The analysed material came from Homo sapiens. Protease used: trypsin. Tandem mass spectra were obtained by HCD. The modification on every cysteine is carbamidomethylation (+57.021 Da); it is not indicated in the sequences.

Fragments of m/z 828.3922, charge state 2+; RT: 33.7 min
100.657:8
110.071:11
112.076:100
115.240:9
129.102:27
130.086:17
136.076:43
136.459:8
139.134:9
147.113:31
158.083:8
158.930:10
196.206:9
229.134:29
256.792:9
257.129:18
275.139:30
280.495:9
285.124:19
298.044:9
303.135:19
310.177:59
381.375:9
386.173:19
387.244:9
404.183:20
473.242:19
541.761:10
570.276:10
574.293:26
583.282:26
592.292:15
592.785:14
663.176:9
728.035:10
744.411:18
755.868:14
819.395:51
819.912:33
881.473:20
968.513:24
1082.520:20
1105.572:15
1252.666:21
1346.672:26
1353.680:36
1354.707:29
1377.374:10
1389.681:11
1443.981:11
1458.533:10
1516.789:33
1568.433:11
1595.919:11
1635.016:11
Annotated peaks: 110.071: imm. H; 112.076: a1; 129.102: y1-H2O; 130.086: y1-NH3; 136.076: imm. Y; 147.113: y1; 275.139: a2; 285.124: b2-H2O; 303.135: b2; 310.177: y2; 386.173: b3-H2O; 404.183: b3; 473.242: y3; 541.761: b9^2; 574.293: y4; 583.282: b10-H2O^2; 592.292: b10^2; 744.411: y6; 819.395: p-H2O^2; 881.473: y7; 1082.520: b9; 1105.572: y9; 1353.680: y11
Matches:
- [Acetyl]-PYTFHSHGITYYK (prob. 0.99)
Chemical formula: C80H106N18O21; Precursor mass error: -4.9 ppm; From protein: Ceruloplasmin (CP, P00450); Taxon: Homo sapiens; Neutral mass: 1654.770 Da